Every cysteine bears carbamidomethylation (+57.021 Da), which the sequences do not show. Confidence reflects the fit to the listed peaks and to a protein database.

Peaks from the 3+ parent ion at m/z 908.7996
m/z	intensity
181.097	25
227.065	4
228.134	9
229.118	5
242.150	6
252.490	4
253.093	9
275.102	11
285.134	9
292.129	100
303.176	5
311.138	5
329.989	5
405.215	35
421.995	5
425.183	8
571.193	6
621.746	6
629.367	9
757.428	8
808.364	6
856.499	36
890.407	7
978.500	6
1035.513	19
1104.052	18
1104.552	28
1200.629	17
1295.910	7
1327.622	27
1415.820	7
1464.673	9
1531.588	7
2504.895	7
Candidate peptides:
  YQLLHDAVNRDQAGTADVQVLNQR (good)
Modified residues: none | Theoretical neutral mass: 2723.3739 Da | Error: +1.1 ppm | Share of listed intensity explained: 65% | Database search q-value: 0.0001 | Source protein: Dynein regulatory complex protein 10 (LMXM_16_1410, E9AQV3) | Position in protein: 292-315 | Protein's organism: Leishmania mexicana | Measured neutral mass: 2723.377 Da | Stretches of unproven order: Y1-Q2, D6-A13, G14-D17, V20-N22, Q23-R24
Identified fragments: 228.134 is int(VQ), 242.150 is int(QL), 253.093 is int(HD), 275.102 is b2-NH3, 292.129 is b2, 303.176 is y2, 405.215 is b3, 629.367 is y5, 757.428 is y6, 856.499 is y7, 1035.513 is y19(2+), 1104.052 is y20(2+), 1104.552 is y20(2+) isotope, 1200.629 is y11

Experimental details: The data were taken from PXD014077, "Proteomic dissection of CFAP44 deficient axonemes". Sample species: Leishmania mexicana MHOM/GT/2001/U1103. Sample conditions: strain: MHOM/GT/2001/U1103 Cas9 T7; material: flagellar skeletons (axonemes) of promastigotes; genotype: parental (Cas9 T7); extract: detergent- and salt-insoluble flagellar skeleton fraction. The proteins had been digested by trypsin. MS instrument: Q Exactive | fragmentation: HCD.